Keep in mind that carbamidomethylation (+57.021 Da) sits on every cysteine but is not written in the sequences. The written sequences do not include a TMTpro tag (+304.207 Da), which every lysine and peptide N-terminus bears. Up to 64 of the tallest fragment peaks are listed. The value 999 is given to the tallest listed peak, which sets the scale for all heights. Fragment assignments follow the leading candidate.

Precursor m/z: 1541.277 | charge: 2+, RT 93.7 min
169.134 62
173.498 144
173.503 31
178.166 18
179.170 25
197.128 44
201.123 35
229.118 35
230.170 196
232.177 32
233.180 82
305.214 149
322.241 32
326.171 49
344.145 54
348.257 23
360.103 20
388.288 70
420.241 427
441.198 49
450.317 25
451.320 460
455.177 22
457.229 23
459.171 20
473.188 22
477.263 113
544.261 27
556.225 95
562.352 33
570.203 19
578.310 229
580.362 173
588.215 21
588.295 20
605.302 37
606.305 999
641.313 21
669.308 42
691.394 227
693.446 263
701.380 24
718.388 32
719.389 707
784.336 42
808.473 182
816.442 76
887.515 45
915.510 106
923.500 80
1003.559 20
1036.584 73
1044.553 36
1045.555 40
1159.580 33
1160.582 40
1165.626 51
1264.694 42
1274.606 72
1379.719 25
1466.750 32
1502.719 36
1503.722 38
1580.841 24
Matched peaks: y_1 451.320, y_2 580.362, y_3 693.446, y_4 808.473, y_5 923.500, y_6 1036.584, y_7 1165.626, y_8 1264.694, y_9 1379.719, y_10 1466.750, b_1 420.241, b_2 477.263, b_3 606.305, b_4 719.389, b_5 816.442, b_6 915.510, b_7 1044.553, b_8 1159.580, b_9 1274.606, b_11 1502.719, y_2-H2O 562.352, b_3-H2O 588.295, b_4-H2O 701.380, a_3 578.310, a_4 691.394, a_6 887.515, internal PV-CO 169.134, internal PV 197.128, internal LS 201.123, internal VE 229.118, internal PVE 326.171, internal VED 344.145, internal EDD 360.103, internal PVED 441.198, internal DIDL 457.229, internal VEDD 459.171, internal EDDI 473.188, internal PVEDD 556.225, internal PVEDDI 669.308, intact tag 305.214, b_7 M+1 1045.555, b_8 M+1 1160.582, b_11 M+1 1503.722
Best hit: DGELPVEDDIDLSDVELDDLEK, high, 99%
Modified residues: only the fixed ones
Chemical formula: C120[13C]14H215N25[15N]4O52
Explained intensity: 85%
Backbone bonds with an ion: 20 of 21
Stretches of unproven order: I10-D11

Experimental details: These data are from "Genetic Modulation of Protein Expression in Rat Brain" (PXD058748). The specimen is from Rattus norvegicus. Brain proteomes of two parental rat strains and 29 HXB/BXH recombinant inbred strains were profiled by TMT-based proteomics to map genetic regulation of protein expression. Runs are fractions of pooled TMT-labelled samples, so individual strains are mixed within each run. Recorded for this sample: material: whole brain. Protein digestion was performed with trypsin. Measured on Orbitrap Fusion (HCD).